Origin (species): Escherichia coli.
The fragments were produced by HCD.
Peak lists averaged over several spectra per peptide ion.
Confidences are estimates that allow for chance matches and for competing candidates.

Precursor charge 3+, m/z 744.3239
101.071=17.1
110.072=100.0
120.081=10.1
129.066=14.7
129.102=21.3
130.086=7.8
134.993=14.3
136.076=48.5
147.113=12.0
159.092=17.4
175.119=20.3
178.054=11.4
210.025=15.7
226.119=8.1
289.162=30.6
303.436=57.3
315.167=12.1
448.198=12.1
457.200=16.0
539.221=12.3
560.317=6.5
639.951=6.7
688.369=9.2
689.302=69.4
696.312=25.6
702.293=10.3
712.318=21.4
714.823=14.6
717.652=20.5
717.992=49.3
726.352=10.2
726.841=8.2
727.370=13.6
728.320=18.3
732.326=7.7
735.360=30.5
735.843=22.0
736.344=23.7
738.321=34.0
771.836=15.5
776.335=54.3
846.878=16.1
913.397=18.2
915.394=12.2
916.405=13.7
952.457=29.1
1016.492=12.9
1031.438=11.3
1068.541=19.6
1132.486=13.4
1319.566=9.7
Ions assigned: a2 101.07, immonium H 110.07, b2 129.07, immonium Y 136.08, immonium W 159.09, y1 175.12, y3 289.16, y9-H2O^2 448.20, y9^2 457.20, b6 539.22, y7 689.30, b7 702.29, y13^2 714.82, b13^2 728.32, precursor-H2O^3 738.32, b14^2 771.84, y8 776.34, y15^2 846.88, y9 913.40, y16^2 915.39, b9 916.41, b10 1031.44, b11 1132.49
Possible peptides:
#1 GAADSHYTLDTWHSPMGDGGR (confidence 0.99)
Elemental formula: C94H135N29O33S
Bonds covered: 13 of 20
Residues whose order the peaks leave open: G1-A2, A3-S5, P15-D18